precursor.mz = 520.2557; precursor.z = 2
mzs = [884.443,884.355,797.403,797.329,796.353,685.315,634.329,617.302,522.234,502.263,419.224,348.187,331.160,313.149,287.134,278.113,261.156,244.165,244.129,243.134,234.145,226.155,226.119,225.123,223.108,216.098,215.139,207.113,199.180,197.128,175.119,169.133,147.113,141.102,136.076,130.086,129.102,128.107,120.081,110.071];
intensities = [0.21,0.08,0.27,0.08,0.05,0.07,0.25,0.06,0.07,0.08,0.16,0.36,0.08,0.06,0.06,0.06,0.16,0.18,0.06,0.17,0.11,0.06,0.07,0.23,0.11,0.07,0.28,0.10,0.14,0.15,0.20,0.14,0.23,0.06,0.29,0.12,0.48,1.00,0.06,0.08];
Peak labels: 147.113 y1 +K, 261.156 y2 +N, 348.187 y3 +S, 419.224 y4 +A, 243.134 b2 +(+42.01)-LS, 129.102 y1-H2O, 130.086 y1-NH3, 244.129 y2-NH3, 331.160 y3-NH3, 502.263 y5-H2O, 225.123 b2-H2O, 128.107 a1, 215.139 a2, 216.098 NT internal, 278.113 YN internal, 287.134 NTA internal, 136.076 immonium Y
Rank 1: (+42.01)-LSYNTASNK - near certain, 99%
Modified residues: acetylation on the N-terminus
Theoretical neutral mass: 1038.4982 Da
Precursor mass error: -1.3 ppm
From protein: Large ribosomal subunit protein eL34 (RPL34, P49207)
Organism: Homo sapiens
Measured neutral mass: 1038.497 Da

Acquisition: Taxon: Homo sapiens. The sample: clinical group: histologically normal; time: adult; material: adrenal gland; extract: SDS-PAGE gel protein fractionation; method: gel fractionation, LTQ Orbitrap Elite; fraction: 21. Peptides were produced with trypsin as the protease. Method used for fragmentation: HCD.